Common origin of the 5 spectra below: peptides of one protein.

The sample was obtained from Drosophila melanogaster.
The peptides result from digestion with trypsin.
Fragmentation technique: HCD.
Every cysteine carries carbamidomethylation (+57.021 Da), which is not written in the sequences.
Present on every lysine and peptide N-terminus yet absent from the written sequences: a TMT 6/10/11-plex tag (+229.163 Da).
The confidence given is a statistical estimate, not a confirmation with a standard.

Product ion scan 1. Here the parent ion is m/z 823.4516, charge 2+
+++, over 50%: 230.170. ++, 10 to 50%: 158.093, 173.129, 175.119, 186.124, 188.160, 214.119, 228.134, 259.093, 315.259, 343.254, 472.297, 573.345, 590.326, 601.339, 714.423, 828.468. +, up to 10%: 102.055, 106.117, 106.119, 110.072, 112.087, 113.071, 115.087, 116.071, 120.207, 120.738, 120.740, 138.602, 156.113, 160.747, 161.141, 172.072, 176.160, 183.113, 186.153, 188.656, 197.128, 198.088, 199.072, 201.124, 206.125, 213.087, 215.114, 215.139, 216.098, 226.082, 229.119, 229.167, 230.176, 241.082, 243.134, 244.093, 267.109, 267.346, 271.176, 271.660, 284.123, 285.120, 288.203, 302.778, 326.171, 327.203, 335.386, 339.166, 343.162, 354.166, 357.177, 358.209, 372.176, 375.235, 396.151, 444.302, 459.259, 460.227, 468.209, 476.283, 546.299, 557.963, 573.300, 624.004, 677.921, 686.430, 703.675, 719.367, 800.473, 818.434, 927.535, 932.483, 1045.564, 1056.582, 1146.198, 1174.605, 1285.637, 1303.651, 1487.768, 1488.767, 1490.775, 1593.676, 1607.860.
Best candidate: IEEINVENTSLR
Certainty: 0.99
Peak labels: 230.170 tag ion | 175.119 y1+ | 828.468 b5+ | 601.339 b3+ | 472.297 b2+ | 315.259 a1+ | 343.254 b1+ | 573.345 a3+ | 714.423 b4+ | 259.093 internal EE | 158.093 y1-NH3+ | 590.326 y5+ | 173.129 internal SL-CO | 214.119 internal NV | 186.124 internal NV-CO | 228.134 internal IN | 216.098 internal NT | 201.124 internal SL | 444.302 a2+ | 927.535 b6+ | 1174.605 y10+ | 573.300 y5-NH3+ | 372.176 internal EEI | 1045.564 y9+ | 1303.651 y11+ | 198.088 internal NT-H2O | 476.283 y4+ | 271.176 y2-NH3+ | 102.055 imm E | 112.087 imm R-NH3 | 288.203 y2+ | 243.134 internal EI | 354.166 internal EEI-H2O | 339.166 internal EIN-H2O | 241.082 internal EE-H2O | 1056.582 b7+ | 226.082 internal EN-H2O | 818.434 y7+ | 800.473 a5+ | 375.235 y3+ | 343.162 internal NVE | 932.483 y8+ | 357.177 internal EIN | 327.203 internal INV | 719.367 y6+ | 358.209 y3-NH3+ | 183.113 internal SL-H2O | 244.093 internal EN | 229.119 internal VE | 1285.637 y11-H2O+ | 215.139 internal EI-CO | 686.430 a4+ | 459.259 y4-NH3+

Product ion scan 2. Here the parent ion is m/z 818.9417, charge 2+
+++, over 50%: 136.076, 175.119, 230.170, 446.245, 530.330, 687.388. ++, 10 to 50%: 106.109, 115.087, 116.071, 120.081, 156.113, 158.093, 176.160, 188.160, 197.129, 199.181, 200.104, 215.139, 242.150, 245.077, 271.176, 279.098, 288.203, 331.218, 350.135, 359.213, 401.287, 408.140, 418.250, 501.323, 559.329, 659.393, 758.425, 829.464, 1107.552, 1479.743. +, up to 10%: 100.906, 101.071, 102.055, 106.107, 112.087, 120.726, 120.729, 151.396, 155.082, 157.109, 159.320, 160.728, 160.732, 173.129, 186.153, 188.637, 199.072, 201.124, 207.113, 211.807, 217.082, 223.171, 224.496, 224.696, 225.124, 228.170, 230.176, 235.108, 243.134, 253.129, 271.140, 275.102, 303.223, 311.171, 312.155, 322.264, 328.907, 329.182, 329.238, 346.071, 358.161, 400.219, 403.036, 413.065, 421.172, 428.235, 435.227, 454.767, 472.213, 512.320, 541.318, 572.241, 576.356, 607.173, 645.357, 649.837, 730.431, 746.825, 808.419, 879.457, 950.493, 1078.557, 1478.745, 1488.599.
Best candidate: ESLQAAYDELLR
Certainty: 0.99
Peak labels: 230.170 tag ion | 175.119 y1+ | 136.076 imm Y | 687.388 b4+ | 446.245 b2+ | 530.330 y4+ | 359.213 b1+ | 331.218 a1+ | 559.329 b3+ | 758.425 b5+ | 271.176 y2-NH3+ | 279.098 internal YD | 158.093 y1-NH3+ | 829.464 b6+ | 245.077 internal DE | 401.287 y3+ | 418.250 a2+ | 1107.552 b8+ | 242.150 internal LQ | 408.140 internal YDE | 659.393 a4+ | 288.203 y2+ | 215.139 internal EL-CO | 200.104 internal QA | 350.135 internal AYD | 243.134 internal EL | 101.071 imm Q | 271.140 internal QAA | 235.108 internal AY | 173.129 internal SL-CO | 879.457 y7+ | 102.055 imm E | 358.161 internal DEL | 217.082 internal DE-CO | 207.113 internal AY-CO | 329.182 internal SLQ | 112.087 imm R-NH3 | 950.493 y8+ | 421.172 internal AAYD | 1078.557 y9+ | 541.318 b3-H2O+ | 645.357 y5+ | 512.320 y4-H2O+ | 808.419 y6+ | 201.124 internal SL | 311.171 internal SLQ-H2O | 428.235 b2-H2O+ | 400.219 internal SLQA | 730.431 a5+ | 225.124 internal EL-H2O | 157.109 y1-H2O+

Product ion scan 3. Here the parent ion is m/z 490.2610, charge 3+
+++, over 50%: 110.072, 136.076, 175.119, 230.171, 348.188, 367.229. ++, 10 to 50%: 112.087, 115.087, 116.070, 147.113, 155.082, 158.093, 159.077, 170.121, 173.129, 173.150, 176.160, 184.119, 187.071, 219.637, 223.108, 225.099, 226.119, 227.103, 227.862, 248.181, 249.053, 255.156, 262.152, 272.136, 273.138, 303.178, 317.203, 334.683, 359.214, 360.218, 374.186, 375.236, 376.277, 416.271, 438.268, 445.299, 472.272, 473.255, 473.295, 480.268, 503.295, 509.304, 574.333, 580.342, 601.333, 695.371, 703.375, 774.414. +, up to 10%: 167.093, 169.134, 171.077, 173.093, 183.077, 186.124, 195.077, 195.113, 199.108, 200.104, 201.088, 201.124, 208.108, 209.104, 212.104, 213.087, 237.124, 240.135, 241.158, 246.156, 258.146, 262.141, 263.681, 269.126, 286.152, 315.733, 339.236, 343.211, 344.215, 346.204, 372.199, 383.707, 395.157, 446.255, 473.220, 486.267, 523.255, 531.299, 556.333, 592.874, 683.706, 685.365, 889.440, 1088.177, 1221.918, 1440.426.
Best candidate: HAAADAEAQSLR
Certainty: 0.99
Peak labels: 175.119 y1+ | 110.072 imm H | 230.171 tag ion | 348.188 b5++ | 367.229 b1+ | 574.333 y5+ | 255.156 b3++ | 219.637 b2++ | 158.093 y1-NH3+ | 695.371 b5+ | 438.268 b2+ | 509.304 b3+ | 184.119 b1++ | 703.375 y6+ | 112.087 imm R-NH3 | 375.236 y3+ | 159.077 internal AD-CO | 503.295 y4+ | 580.342 b4+ | 774.414 y7+ | 187.071 internal AD | 173.129 internal SL-CO | 486.267 y4-NH3+ | 339.236 a1+ | 383.707 b6++ | 201.088 internal AE | 889.440 y8+ | 685.365 y6-H2O+ | 173.093 internal AE-CO | 200.104 internal AQ | 183.077 internal AE-H2O | 201.124 internal SL

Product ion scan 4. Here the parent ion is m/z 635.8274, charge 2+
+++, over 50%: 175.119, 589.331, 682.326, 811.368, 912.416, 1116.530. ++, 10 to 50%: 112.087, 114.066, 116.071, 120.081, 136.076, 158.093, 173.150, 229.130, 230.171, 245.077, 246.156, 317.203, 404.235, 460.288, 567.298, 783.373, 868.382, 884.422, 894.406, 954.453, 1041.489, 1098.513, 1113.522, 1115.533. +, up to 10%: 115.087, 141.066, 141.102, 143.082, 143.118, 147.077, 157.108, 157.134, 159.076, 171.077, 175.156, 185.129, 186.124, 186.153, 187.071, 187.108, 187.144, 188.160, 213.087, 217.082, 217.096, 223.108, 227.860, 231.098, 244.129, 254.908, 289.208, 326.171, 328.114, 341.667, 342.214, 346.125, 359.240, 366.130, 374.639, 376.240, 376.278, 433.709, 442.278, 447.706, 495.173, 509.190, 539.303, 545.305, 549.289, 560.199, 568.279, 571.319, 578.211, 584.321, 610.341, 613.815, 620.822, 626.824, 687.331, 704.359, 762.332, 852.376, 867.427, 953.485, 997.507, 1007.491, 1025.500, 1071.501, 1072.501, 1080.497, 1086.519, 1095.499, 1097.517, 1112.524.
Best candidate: SSYDETIAR
Certainty: 0.99
Peak labels: 175.119 y1+ | 682.326 b4+ | 811.368 b5+ | 589.331 y5+ | 912.416 b6+ | 230.171 tag ion | 460.288 y4+ | 158.093 y1-NH3+ | 894.406 b6-H2O+ | 229.130 y2-NH3+ | 567.298 b3+ | 884.422 a6+ | 317.203 b1+ | 404.235 b2+ | 136.076 imm Y | 112.087 imm R-NH3 | 245.077 internal DE | 246.156 y2+ | 783.373 a5+ | 954.453 y8+ | 289.208 a1+ | 328.114 internal DET-H2O | 346.125 internal DET | 539.303 a3+ | 704.359 y6+ | 1025.500 b7+ | 626.824 parent-H2O++ | 366.130 internal SYD | 376.240 a2+ | 359.240 y3+ | 213.087 internal ET-H2O | 157.108 y1-H2O+ | 157.134 internal IA-CO | 185.129 internal IA | 571.319 y5-H2O+ | 867.427 y7+ | 342.214 y3-NH3+ | 1007.491 b7-H2O+ | 997.507 a7+ | 231.098 internal ET | 509.190 internal YDET | 217.082 internal DE-CO | 442.278 y4-H2O+ | 549.289 b3-H2O+ | 687.331 y6-NH3+ | 495.173 internal SYDE

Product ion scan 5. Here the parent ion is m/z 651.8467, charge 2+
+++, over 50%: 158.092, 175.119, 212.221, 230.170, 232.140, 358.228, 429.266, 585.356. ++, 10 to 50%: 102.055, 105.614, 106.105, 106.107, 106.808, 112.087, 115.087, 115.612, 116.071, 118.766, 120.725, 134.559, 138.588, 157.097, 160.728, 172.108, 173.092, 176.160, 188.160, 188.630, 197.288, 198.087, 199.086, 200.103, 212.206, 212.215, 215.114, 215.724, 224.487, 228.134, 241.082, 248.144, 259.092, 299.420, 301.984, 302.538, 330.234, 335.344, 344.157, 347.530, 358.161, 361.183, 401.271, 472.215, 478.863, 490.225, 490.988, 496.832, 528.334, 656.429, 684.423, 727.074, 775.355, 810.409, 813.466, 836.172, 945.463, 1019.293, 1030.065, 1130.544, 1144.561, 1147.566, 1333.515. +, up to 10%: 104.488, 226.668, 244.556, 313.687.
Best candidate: QAVGVEEEGR
Certainty: 0.99
Peak labels: 230.170 tag ion | 232.140 y2+ | 585.356 b4+ | 158.092 y1-NH3+ | 358.228 b1+ | 175.119 y1+ | 429.266 b2+ | 330.234 a1+ | 528.334 b3+ | 102.055 imm E | 112.087 imm R-NH3 | 490.225 y4+ | 157.097 internal VG | 241.082 internal EE-H2O | 401.271 a2+ | 361.183 y3+ | 684.423 b5+ | 228.134 internal AVG | 813.466 b6+ | 472.215 y4-H2O+ | 775.355 y7+ | 945.463 y9+ | 656.429 a5+ | 344.157 y3-NH3+ | 215.114 y2-NH3+ | 259.092 internal EE | 358.161 internal VEE

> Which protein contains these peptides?
Nucleoprotein TPR (Mgtor, A1Z8P9).